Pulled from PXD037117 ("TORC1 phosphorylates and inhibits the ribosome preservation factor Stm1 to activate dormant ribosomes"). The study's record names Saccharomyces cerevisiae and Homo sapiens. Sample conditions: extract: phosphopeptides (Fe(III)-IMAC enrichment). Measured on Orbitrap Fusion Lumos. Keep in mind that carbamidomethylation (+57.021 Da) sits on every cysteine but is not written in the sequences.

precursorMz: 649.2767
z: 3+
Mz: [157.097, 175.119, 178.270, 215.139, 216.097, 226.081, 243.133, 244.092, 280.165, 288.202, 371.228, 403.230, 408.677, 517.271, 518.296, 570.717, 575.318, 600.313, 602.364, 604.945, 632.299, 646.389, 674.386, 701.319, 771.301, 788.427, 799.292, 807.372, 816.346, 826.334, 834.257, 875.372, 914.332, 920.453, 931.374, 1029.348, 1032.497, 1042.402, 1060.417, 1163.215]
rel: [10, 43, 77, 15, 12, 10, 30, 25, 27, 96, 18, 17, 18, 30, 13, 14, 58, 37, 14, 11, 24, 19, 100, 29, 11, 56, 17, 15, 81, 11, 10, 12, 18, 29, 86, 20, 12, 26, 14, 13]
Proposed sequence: KIEFGVNEDDS(ph)DNDIR [99%]
Precursor mass error: -1.0 ppm | Intensity explained: 74% | Neutral mass: 1944.808 Da | Stretches of unproven order: K1-E3
Fragment annotation: int. GV 157.097; y1 175.119; int. IE-28 215.139; int. NE-28 216.097; int. NE-18 226.081; int. IE 243.133; int. NE 244.092; y2 288.202; b3 371.228; y3 403.230; y7-98^2 408.677; y4 517.271; b4 518.296; b5 575.318; y5 632.299; a6 646.389; b6 674.386; y6-98 701.319; b7 788.427; y6 799.292; y7-98 816.346; y7 914.332; y8-98 931.374; y8 1029.348; b9 1032.497; y9-98 1060.417